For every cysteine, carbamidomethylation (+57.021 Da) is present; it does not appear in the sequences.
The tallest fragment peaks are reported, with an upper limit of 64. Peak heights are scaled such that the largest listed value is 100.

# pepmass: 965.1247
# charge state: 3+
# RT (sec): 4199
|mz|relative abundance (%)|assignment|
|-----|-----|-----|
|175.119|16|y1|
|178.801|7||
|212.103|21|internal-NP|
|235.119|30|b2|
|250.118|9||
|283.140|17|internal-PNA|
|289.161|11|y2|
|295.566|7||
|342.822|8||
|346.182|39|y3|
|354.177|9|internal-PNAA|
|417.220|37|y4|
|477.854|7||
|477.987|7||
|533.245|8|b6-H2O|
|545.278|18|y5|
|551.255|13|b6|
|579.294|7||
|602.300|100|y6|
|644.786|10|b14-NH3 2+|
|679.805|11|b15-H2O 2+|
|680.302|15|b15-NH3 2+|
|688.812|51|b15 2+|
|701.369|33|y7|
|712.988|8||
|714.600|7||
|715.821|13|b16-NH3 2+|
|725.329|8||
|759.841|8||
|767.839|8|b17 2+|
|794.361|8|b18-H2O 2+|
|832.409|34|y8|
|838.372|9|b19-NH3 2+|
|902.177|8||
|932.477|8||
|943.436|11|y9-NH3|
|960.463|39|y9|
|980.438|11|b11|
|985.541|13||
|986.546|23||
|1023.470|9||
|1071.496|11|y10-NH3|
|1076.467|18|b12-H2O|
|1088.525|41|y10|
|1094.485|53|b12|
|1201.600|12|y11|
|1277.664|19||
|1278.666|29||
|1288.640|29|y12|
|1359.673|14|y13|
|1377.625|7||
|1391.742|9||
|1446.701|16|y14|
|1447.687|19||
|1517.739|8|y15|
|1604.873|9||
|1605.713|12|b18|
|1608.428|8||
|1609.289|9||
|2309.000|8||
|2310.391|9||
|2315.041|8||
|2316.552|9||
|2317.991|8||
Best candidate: HPGASTPSSGTNPNAASASLQQMVGQAGNR
Assignment confidence: 99%
PTMs: none | Chemical formula: C116H189N41O44S | Theoretical neutral mass: 2892.3533 Da | Intensity explained: 73% | Bond coverage: 19 of 29 | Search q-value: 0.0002 | Residues whose order the peaks leave open: H1-P2, G3-T6, P7-T11, P13-A15

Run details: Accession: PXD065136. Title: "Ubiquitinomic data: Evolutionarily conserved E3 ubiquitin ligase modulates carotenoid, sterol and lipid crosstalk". Organism of origin: Phaffia rhodozyma. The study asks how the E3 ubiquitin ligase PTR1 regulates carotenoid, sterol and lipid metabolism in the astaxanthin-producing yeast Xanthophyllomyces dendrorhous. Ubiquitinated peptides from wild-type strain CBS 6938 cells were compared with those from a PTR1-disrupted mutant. Conditions of this sample: strain: CBS 6938; genotype: wild type; material: cells; time: 12 h culture; extract: K-ε-GG ubiquitin remnant peptide enrichment. Enzymatic digestion was performed using trypsin. Run on Q Exactive HF-X, fragmented with HCD.